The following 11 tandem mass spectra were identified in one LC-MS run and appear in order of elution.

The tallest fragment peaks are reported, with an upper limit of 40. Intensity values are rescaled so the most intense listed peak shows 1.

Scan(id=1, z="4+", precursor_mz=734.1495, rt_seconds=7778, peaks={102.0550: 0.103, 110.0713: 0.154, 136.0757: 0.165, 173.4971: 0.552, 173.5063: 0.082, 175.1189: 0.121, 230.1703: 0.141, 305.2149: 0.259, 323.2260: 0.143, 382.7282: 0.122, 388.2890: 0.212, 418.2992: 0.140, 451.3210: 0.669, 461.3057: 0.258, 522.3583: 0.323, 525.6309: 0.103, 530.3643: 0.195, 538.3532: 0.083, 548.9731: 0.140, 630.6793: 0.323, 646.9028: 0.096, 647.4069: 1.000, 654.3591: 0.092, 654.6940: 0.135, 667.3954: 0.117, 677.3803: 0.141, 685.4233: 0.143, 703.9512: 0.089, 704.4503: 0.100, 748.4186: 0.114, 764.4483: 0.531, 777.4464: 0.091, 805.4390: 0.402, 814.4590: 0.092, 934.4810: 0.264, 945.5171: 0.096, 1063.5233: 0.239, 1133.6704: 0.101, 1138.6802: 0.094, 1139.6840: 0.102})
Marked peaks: y1+ = 451.3210; y3+ = 667.3954; y4+ = 764.4483; y4++ = 382.7282; y6++ = 647.4069; y7++ = 703.9512; b1+ = 418.2992; b4+ = 677.3803; b6+ = 805.4390; b7+ = 934.4810; b8+ = 1063.5233; a6+ = 777.4464; PK(+304.21) internal = 530.3643; Imm-E = 102.0550; cleaved tag = 305.2149; y7++ 13C = 704.4503
Peptide candidates:
1. (+304.21)-LGSDGAEESM(+15.99)ETLPK(+304.21)PSEK(+304.21) (confidence 98%)

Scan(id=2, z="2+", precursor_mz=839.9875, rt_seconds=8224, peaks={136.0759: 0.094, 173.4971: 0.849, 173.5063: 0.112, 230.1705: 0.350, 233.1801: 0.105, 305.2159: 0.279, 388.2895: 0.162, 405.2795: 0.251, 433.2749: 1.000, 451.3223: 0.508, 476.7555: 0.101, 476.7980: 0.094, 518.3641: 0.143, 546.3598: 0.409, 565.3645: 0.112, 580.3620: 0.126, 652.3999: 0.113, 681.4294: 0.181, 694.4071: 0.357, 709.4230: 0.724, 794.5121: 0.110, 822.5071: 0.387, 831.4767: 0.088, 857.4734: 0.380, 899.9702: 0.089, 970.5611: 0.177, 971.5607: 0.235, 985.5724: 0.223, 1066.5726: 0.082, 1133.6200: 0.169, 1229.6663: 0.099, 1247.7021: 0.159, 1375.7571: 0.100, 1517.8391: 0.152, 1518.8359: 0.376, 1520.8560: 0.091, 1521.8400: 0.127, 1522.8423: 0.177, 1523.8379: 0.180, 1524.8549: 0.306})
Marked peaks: y1+ = 451.3223; y2+ = 580.3620; y3+ = 694.4071; y4+ = 857.4734; y5+ = 970.5611; y6+ = 1133.6200; b1+ = 433.2749; b2+ = 546.3598; b3+ = 709.4230; b4+ = 822.5071; b5+ = 985.5724; a1+ = 405.2795; a2+ = 518.3641; a3+ = 681.4294; a4+ = 794.5121; prec-NH3++ = 831.4767; Imm-Y = 136.0759; cleaved tag = 305.2159
Peptide candidates:
1. (+304.21)-QIYIYNEK(+304.21) (confidence 99%)

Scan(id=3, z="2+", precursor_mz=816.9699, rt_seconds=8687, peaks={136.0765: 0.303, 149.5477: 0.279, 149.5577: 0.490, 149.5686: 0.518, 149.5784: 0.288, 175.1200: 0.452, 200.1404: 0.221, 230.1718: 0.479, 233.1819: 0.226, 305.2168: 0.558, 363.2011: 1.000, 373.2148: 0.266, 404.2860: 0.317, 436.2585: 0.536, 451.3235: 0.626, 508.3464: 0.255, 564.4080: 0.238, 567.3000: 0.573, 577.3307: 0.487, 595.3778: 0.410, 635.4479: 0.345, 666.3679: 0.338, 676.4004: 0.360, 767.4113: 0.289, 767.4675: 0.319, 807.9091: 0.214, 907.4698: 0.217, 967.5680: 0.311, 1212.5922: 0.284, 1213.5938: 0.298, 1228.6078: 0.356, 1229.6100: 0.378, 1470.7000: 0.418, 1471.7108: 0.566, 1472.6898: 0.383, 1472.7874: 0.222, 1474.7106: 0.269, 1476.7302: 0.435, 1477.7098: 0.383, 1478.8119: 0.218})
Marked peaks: y1+ = 451.3235; y2+ = 508.3464; y3+ = 595.3778; y5+ = 767.4675; b1+ = 436.2585; b2+ = 567.3000; b3+ = 666.3679; b4+ = 767.4113; cleaved tag = 305.2168
Peptide candidates:
1. (+304.21)-MMVTVTASGK(+304.21) (confidence 99%)

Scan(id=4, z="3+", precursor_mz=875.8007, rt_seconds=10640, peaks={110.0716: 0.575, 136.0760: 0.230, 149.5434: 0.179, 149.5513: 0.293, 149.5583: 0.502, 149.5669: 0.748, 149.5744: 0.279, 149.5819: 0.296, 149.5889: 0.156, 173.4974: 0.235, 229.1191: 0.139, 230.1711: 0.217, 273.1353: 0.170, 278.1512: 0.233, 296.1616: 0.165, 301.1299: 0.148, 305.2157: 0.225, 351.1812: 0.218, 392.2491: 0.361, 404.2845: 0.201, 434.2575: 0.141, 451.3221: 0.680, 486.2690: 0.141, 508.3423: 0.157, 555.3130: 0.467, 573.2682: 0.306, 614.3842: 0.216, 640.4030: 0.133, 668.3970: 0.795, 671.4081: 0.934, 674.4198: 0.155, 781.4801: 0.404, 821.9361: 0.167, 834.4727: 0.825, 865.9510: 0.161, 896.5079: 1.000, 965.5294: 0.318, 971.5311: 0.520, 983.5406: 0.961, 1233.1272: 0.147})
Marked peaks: y1+ = 451.3221; y2+ = 614.3842; y3+ = 671.4081; y4+ = 834.4727; y5+ = 971.5311; y5++ = 486.2690; y11++ = 821.9361; b1+ = 392.2491; b2+ = 555.3130; b3+ = 668.3970; b4+ = 781.4801; b5+ = 896.5079; b6+ = 983.5406; b6-H2O+ = 965.5294; a3+ = 640.4030; ID internal = 229.1191; HY-CO internal = 273.1353; PPT-H2O internal = 278.1512; PPT internal = 296.1616; HY internal = 301.1299; NVH internal = 351.1812; PPTYN internal = 573.2682; Imm-H = 110.0716; Imm-Y = 136.0760; cleaved tag = 305.2157
Peptide candidates:
1. (+304.21)-SYLIDSPPTYNVHYGYK(+304.21) (confidence 99%)

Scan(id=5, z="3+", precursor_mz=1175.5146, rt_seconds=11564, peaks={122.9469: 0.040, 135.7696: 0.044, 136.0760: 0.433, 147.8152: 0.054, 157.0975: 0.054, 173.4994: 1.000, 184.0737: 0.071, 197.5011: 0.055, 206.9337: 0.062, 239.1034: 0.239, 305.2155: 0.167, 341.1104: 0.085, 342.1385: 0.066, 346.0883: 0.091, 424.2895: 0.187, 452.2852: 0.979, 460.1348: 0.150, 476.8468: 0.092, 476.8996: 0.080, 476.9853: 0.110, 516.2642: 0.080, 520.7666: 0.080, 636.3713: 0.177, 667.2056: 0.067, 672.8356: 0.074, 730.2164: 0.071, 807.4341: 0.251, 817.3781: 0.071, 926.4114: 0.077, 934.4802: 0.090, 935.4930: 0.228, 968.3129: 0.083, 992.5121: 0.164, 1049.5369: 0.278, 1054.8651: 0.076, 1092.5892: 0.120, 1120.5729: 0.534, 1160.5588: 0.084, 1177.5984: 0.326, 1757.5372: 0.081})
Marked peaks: y2+ = 239.1034; b1+ = 452.2852; b3+ = 636.3713; b5+ = 807.4341; b6+ = 935.4930; b7+ = 992.5121; b8+ = 1049.5369; b9+ = 1120.5729; b10+ = 1177.5984; b10-NH3+ = 1160.5588; a1+ = 424.2895; DDD internal = 346.0883; DNDD internal = 460.1348; Imm-Y = 136.0760; cleaved tag = 305.2155
Peptide candidates:
1. (+304.21)-FPSGNQGGAGPSQGSGGGTGGSVYTEDNDDDLYG (confidence 90%)

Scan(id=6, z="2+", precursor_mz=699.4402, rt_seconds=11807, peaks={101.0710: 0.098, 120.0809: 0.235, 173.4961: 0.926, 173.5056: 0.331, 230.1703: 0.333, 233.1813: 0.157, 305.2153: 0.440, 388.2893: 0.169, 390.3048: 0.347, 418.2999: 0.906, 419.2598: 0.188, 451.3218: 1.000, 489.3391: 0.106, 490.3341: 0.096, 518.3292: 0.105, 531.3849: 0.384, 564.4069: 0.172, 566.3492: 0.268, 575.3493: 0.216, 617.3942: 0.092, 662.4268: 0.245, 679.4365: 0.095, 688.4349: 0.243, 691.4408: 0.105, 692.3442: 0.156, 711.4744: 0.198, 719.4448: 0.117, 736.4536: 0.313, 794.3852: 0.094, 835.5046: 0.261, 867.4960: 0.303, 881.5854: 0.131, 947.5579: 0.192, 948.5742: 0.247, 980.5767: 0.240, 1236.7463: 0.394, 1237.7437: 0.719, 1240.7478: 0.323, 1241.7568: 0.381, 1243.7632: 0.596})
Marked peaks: y1+ = 451.3218; y2+ = 566.3492; y3+ = 679.4365; y4+ = 736.4536; y5+ = 867.4960; y6+ = 980.5767; b1+ = 418.2999; b2+ = 531.3849; b3+ = 662.4268; b4+ = 719.4448; b6+ = 947.5579; a1+ = 390.3048; cleaved tag = 305.2153
Peptide candidates:
1. (+304.21)-IIMGLDK(+304.21) (confidence 99%)
Likely also present: (+304.21)-NVGIFLK(+304.21) [z=2] - b2+ = 518.3292; y2+ = 564.4069; b3+ = 575.3493; b4+ = 688.4349; y3+ = 711.4744; b5+ = 835.5046; y5+ = 881.5854

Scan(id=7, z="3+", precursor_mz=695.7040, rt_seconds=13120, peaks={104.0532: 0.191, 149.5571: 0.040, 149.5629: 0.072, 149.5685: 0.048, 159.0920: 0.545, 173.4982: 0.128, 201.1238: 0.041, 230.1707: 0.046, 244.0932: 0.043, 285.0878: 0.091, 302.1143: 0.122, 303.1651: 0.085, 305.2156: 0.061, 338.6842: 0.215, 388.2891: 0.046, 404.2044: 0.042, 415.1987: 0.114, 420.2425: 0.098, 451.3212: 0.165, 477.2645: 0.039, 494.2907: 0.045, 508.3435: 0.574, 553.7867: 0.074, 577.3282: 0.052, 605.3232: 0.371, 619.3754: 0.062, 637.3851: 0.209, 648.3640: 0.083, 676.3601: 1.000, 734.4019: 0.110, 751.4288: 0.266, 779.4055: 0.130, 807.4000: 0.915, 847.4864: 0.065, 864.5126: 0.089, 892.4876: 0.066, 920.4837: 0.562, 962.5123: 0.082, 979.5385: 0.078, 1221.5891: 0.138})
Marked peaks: y1+ = 451.3212; y2+ = 508.3435; y3+ = 637.3851; y4+ = 751.4288; y5+ = 864.5126; y6+ = 979.5385; b1+ = 420.2425; b2+ = 477.2645; b3+ = 605.3232; b4+ = 676.3601; b5+ = 807.4000; b6+ = 920.4837; b8+ = 1221.5891; y3-H2O+ = 619.3754; y4-NH3+ = 734.4019; y5-NH3+ = 847.4864; y6-NH3+ = 962.5123; a3+ = 577.3282; a4+ = 648.3640; a5+ = 779.4055; a6+ = 892.4876; NE internal = 244.0932; WD internal = 302.1143; LWD internal = 415.1987; Imm-M = 104.0532; Imm-W = 159.0920; cleaved tag = 305.2156
Peptide candidates:
1. (+304.21)-DGQAMLWDLNEGK(+304.21) (confidence 99%)

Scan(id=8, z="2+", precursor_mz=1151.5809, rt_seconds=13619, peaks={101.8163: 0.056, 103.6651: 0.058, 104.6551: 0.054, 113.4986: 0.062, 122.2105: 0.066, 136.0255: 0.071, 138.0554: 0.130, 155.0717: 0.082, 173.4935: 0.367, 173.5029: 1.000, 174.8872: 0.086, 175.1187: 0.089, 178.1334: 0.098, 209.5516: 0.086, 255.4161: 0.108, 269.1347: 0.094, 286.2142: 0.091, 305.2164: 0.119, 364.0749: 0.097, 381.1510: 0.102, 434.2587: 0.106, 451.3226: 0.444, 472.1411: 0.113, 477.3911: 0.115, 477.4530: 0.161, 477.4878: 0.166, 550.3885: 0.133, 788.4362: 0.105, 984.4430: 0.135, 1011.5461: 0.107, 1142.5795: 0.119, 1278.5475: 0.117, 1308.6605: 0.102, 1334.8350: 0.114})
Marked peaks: y1+ = 451.3226; y2+ = 550.3885; b1+ = 434.2587; b5+ = 984.4430; b7+ = 1278.5475; prec-H2O++ = 1142.5795; cleaved tag = 305.2164
Peptide candidates:
1. (+304.21)-EQFC(+57.02)DYMFQQAVK(+304.21) (confidence 90%)

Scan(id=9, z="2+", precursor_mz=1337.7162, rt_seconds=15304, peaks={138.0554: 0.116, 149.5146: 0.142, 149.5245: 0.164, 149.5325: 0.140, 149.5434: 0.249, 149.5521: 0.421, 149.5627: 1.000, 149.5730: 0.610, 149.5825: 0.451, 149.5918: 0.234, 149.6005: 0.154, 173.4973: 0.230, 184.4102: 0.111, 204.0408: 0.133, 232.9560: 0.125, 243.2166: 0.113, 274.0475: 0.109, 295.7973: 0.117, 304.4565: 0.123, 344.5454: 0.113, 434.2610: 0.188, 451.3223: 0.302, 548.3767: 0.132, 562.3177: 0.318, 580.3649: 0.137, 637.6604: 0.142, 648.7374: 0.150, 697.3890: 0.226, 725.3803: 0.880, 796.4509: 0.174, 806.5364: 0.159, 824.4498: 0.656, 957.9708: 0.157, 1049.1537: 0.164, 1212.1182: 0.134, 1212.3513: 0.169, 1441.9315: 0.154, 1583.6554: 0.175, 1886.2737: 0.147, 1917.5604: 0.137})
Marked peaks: y1+ = 451.3223; y2+ = 580.3649; y4+ = 806.5364; b1+ = 434.2610; b2+ = 562.3177; b3+ = 725.3803; b4+ = 824.4498; a3+ = 697.3890; a4+ = 796.4509
Peptide candidates:
1. (+304.21)-EQYVPNQEFINSDLLEK(+304.21) (confidence 90%)

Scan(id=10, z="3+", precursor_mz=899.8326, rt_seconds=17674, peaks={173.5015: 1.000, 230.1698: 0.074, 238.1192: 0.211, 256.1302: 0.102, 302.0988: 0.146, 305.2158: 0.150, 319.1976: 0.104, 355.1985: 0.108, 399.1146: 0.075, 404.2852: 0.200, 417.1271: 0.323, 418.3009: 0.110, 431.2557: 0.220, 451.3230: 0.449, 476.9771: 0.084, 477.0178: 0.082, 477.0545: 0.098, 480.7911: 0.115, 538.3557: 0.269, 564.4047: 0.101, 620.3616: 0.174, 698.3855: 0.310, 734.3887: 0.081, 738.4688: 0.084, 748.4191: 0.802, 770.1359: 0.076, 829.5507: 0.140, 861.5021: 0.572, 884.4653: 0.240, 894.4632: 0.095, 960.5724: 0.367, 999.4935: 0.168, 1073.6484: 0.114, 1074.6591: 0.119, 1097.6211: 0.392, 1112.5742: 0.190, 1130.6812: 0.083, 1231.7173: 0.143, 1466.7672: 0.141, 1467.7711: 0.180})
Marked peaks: y1+ = 451.3230; y2+ = 538.3557; y3+ = 698.3855; y4+ = 884.4653; y5+ = 999.4935; y6+ = 1112.5742; y10+ = 1466.7672; b1+ = 404.2852; b3+ = 620.3616; b4+ = 748.4191; b5+ = 861.5021; b6+ = 960.5724; b7+ = 1073.6484; b8+ = 1130.6812; b9+ = 1231.7173; GTP-H2O internal = 238.1192; GTP internal = 256.1302; PGTV internal = 355.1985; cleaved tag = 305.2158; b7+ 13C = 1074.6591; y10+ 13C = 1467.7711
Peptide candidates:
1. (+304.21)-VSEQIVIGTPGTVLDWC(+57.02)SK(+304.21) (confidence 99%)

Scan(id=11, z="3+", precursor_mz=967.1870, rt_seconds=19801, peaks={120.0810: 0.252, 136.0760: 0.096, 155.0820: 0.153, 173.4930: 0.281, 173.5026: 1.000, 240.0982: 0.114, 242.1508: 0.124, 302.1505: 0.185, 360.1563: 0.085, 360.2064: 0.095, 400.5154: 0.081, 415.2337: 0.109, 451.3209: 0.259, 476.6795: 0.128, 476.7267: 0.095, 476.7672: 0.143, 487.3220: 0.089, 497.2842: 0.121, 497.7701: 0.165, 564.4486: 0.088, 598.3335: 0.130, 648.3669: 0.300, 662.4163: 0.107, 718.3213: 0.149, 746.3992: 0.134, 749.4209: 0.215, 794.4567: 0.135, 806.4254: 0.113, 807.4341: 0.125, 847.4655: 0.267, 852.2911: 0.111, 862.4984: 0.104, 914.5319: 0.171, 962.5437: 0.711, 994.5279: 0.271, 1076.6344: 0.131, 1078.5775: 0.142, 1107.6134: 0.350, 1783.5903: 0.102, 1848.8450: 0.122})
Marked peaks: y4+ = 497.2842; y5+ = 598.3335; y7+ = 794.4567; y9+ = 962.5437; y14++ = 746.3992; b4+ = 648.3669; b6+ = 847.4655; b7+ = 994.5279; b8+ = 1107.6134; PGF internal = 302.1505; FLPG internal = 415.2337; Imm-F = 120.0810
Peptide candidates:
1. (+304.21)-TGANAQFLPGFLMGDLPAPVTPQPR (confidence 90%)

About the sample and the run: Organism(s): Mus musculus. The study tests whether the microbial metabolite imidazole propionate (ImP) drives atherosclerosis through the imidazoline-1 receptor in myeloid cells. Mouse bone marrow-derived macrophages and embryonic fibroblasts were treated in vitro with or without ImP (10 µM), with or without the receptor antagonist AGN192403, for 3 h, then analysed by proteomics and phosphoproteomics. Proteins were subjected to digestion with trypsin. Precursors were fragmented using HCD; instrument: Orbitrap Fusion.